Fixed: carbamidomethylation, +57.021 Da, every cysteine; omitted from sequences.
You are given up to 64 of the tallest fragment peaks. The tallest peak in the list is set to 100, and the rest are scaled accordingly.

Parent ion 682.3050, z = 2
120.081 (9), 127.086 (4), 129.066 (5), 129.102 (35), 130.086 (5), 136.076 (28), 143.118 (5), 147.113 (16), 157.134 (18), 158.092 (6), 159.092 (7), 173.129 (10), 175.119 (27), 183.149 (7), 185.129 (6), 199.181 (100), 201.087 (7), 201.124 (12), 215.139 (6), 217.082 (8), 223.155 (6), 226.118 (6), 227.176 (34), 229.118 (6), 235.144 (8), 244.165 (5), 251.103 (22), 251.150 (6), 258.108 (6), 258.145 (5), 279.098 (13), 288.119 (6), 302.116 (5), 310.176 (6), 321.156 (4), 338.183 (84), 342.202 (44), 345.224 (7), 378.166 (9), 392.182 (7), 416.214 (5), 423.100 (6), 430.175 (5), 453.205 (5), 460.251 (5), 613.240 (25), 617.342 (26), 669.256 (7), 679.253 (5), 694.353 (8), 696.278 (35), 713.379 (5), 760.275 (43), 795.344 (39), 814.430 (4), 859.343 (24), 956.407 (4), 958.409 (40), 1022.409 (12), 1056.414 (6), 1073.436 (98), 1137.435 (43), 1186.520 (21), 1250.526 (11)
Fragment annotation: 136.076: imm Y; 158.092: y1-NH3; 175.119: y1; 199.181: a2; 201.124: internal LD-CO; 227.176: b2; 229.118: internal LD; 251.103: internal DY-CO; 279.098: internal DY; 321.156: y2-NH3; 338.183: y2; 342.202: b3; 378.166: internal DYV; 392.182: internal LDY; 423.100: internal M[Oxidation]CD; 430.175: y6++; 453.205: y3; 613.240: y4; 696.278: y5-CH4SO; 760.275: y5; 795.344: y6-CH4SO; 859.343: y6; 958.409: y7-CH4SO; 1022.409: y7; 1073.436: y8-CH4SO; 1137.435: y8; 1186.520: y9-CH4SO; 1250.526: y9
Proposed peptides:
1. LLDYVM[Oxidation]CDYR: firm
Mods: oxidation on M6; Calculated mass: 1362.5948 Da; Source protein: Trafficking protein particle complex subunit 11 (TRAPPC11, Q7Z392); Position in protein: 475-484; Protein's organism: Homo sapiens

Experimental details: Biological source: Homo sapiens. Experimental condition: clinical group: histologically normal; time: fetal; material: heart; extract: basic reversed-phase peptide fractionation; method: basic reversed-phase fractionation, LTQ Orbitrap Elite; fraction: 18. Protein digestion was performed with trypsin. Fragmentation technique: HCD.